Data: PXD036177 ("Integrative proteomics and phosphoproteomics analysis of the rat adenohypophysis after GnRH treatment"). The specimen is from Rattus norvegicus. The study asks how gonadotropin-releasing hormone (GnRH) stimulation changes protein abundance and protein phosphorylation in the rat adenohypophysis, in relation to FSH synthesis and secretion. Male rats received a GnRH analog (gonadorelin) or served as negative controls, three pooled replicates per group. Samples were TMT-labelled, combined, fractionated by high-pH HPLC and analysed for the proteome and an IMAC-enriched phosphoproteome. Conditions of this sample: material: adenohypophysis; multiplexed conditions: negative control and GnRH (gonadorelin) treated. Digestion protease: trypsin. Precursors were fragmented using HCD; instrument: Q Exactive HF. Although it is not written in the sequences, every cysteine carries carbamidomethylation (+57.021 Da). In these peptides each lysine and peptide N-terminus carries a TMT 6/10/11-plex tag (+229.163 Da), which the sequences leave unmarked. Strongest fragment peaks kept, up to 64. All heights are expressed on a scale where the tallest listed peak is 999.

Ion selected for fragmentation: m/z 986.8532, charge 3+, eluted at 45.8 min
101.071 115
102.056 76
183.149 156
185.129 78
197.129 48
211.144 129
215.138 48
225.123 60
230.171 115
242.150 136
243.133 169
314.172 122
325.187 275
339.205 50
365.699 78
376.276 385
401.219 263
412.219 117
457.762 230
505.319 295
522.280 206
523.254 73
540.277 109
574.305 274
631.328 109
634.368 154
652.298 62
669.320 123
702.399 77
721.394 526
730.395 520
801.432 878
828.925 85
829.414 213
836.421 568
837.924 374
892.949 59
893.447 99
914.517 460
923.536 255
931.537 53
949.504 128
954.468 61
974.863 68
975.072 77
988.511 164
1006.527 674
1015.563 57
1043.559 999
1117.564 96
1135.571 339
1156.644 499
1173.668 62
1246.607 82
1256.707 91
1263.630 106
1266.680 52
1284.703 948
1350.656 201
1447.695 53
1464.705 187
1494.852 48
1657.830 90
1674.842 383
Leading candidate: TQDGVALEIQPLNSQEGLDSEEK, probability 0.99
Molecular formula: C120[13C]8H210N30[15N]2O47
Monoisotopic mass: 2957.5235 Da
Error: +4.8 ppm
Explained intensity: 87%
Observed mass: 2957.538 Da
Interpreted peaks: {"immonium Q": 101.071, "immonium E": 102.056, "internal PL-CO": 183.149, "internal AL": 185.129, "internal PL": 211.144, "internal LE-CO": 215.138, "internal LE-H2O": 225.123, "tag ion": 230.171, "internal IQ": 242.150, "internal LE": 243.133, "internal ALE": 314.172, "internal PLN": 325.187, "internal IQP": 339.205, "y1+": 376.276, "internal PLNS": 412.219, "y2+": 505.319, "internal PLNSQ": 540.277, "b3+": 574.305, "b4+": 631.328, "y3+": 634.368, "internal PLNSQE": 669.320, "a5+": 702.399, "y4+": 721.394, "b5+": 730.395, "b6+": 801.432, "y13-H2O++": 828.925, "y13-NH3++": 829.414, "y5+": 836.421, "y13++": 837.924, "y14-H2O++": 892.949, "y14-NH3++": 893.447, "b7+": 914.517, "y6+": 949.504, "y7-H2O+": 988.511, "y7+": 1006.527, "a8+": 1015.563, "b8+": 1043.559, "y8-H2O+": 1117.564, "y8+": 1135.571, "b9+": 1156.644, "y9-NH3+": 1246.607, "a10+": 1256.707, "y9+": 1263.630, "b10+": 1284.703, "y10+": 1350.656, "y11+": 1464.705, "b12+": 1494.852, "y13+": 1674.842}